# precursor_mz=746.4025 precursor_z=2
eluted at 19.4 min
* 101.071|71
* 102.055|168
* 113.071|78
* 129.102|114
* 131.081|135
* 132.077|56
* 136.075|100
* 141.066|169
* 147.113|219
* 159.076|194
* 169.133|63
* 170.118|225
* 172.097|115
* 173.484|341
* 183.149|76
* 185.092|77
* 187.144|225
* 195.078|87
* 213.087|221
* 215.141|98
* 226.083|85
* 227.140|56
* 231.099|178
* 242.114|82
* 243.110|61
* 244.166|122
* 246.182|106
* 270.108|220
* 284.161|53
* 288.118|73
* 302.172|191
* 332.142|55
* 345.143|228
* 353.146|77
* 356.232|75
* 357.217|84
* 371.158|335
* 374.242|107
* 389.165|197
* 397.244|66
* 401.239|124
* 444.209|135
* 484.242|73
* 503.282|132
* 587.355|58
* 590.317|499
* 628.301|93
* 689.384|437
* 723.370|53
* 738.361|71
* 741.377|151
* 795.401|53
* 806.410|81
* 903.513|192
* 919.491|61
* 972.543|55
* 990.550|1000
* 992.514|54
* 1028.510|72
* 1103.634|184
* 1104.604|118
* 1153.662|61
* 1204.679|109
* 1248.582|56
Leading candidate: GTETISK(hib)VSEQVK
Posterior probability: 0.90
PTMs: hydroxyisobutyrylation on K7 | Precursor mass error: +5.1 ppm | Bond coverage: 11 of 12 | Protein match: Peptidyl-prolyl cis-trans isomerase FKBP3 (Fkbp3, Q62446) | Location: 74-86 | Observed mass: 1490.790 Da | Order not shown by the fragments: G1-T2
Peak identities: 101.071 is Q immonium, 102.055 is E immonium, 129.102 is y1-H2O, 131.081 is a2, 141.066 is b2-H2O, 147.113 is y1, 159.076 is b2, 187.144 is internal-TI-CO, 213.087 is internal-TE-H2O, 215.141 is internal-TI, 231.099 is internal-TE, 246.182 is y2, 270.108 is b3-H2O, 284.161 is internal-SK(hib)-H2O, 288.118 is b3, 302.172 is internal-SK(hib), 345.143 is internal-SEQ, 356.232 is y3-H2O, 357.217 is y3-NH3, 371.158 is b4-H2O, 374.242 is y3, 389.165 is b4, 401.239 is internal-SK(hib)V, 444.209 is internal-VSEQ, 484.242 is b5-H2O, 503.282 is y4, 590.317 is y5, 689.384 is y6, 903.513 is y7, 972.543 is y8-H2O, 990.550 is y8, 1103.634 is y9, 1204.679 is y10

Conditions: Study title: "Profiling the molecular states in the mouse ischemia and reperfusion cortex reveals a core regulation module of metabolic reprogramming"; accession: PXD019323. organism=Mus musculus. The enzyme used for digestion was trypsin. Instrument used: Q Exactive Plus. Fragmentation used: HCD.